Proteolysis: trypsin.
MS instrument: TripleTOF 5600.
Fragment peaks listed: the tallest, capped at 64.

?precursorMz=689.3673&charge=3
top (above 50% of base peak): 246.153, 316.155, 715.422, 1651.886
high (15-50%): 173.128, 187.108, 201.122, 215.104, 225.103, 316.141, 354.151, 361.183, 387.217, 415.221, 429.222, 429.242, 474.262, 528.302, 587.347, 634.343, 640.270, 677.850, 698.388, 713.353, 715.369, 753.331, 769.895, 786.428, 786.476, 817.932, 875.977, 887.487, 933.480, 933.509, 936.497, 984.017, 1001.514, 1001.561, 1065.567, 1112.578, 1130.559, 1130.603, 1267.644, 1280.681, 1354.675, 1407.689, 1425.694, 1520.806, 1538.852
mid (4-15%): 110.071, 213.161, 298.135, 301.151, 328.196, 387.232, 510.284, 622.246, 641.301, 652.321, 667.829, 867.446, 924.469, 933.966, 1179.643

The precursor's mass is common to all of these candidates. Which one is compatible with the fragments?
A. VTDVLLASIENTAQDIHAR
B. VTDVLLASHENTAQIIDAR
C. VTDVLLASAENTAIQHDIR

Choose B, VTDVLLASHENTAQIIDAR. The b and y ions that match come to 15 for A, 23 for B and 14 for C.

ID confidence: confident
Identified fragments: 1651.89 is y15, 246.15 is y2, 715.42 is y6, 316.16 is b3, 587.35 is y5, 1130.56 is y10, 201.12 is b2, 1267.64 is y11, 769.90 is y14^2, 933.48 is y17^2, 1354.68 is y12, 474.26 is y4, 887.49 is y8, 984.02 is y18^2, 1112.58 is y10-H2O, 1065.57 is b10, 713.35 is y13^2, 1407.69 is y13-H2O, 173.13 is a2, 415.22 is b4, 528.30 is b5, 875.98 is y16^2, 1425.69 is y13, 1520.81 is y14-H2O, 361.18 is y3, 698.39 is y6-NH3, 677.85 is y12^2, 936.50 is b9, 187.11 is int(DV-CO), 215.10 is int(DV), 817.93 is y15-NH3^2, 213.16 is int(VL), 867.45 is y16-NH3^2, 924.47 is y17-H2O^2, 110.07 is immonium H, 298.14 is b3-H2O, 301.15 is int(TAQ), 510.28 is b5-H2O, 667.83 is b13-NH3^2